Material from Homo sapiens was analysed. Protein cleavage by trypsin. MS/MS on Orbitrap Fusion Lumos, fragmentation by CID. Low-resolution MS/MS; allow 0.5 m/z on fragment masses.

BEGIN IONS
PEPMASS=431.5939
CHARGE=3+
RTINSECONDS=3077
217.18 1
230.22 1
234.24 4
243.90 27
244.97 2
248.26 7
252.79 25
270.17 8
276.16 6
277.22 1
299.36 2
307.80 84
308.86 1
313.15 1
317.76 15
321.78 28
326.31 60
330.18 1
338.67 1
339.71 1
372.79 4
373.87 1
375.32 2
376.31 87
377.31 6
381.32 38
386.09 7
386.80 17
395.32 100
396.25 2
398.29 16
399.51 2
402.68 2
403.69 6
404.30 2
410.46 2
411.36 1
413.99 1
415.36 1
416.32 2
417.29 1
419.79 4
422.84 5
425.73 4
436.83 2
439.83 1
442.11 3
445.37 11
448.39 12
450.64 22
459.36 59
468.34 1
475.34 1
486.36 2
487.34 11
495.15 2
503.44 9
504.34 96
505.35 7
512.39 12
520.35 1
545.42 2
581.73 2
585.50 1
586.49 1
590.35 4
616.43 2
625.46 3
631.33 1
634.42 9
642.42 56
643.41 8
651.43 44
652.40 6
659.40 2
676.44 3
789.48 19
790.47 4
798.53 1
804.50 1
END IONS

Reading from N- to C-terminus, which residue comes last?
It is lysine (K).

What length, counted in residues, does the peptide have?
Length: 8 residues.

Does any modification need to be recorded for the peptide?
Yes - a TMT 6/10/11-plex tag on K8.

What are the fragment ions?
376.31 [y(1) +K[TMT6plex]], 504.34 [y(2) +Q], 252.79 [y(2)^2], 651.43 [y(3) +F], 326.31 [y(3)^2], 448.39 [y(5)^2 +PF], 512.39 [y(6)^2 +Q], 590.35 [y(7)^2 +R], 270.17 [b(2) +LR], 398.29 [b(3) +Q], 248.26 [b(4)^2 +P], 642.42 [b(5) +F], 321.78 [b(5)^2], 789.48 [b(6) +F], 395.32 [b(6)^2], 459.36 [b(7)^2 +Q], 486.36 [y(2)-H2O], 487.34 [y(2)-NH3], 634.42 [y(3)-NH3], 377.31 [y(1)+i], 505.35 [y(2)+i], 643.41 [b(5)+i], 652.40 [y(3)+i], 790.47 [b(6)+i]

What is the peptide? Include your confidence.
LRQPFFQK[TMT6plex]
Conf.: 99%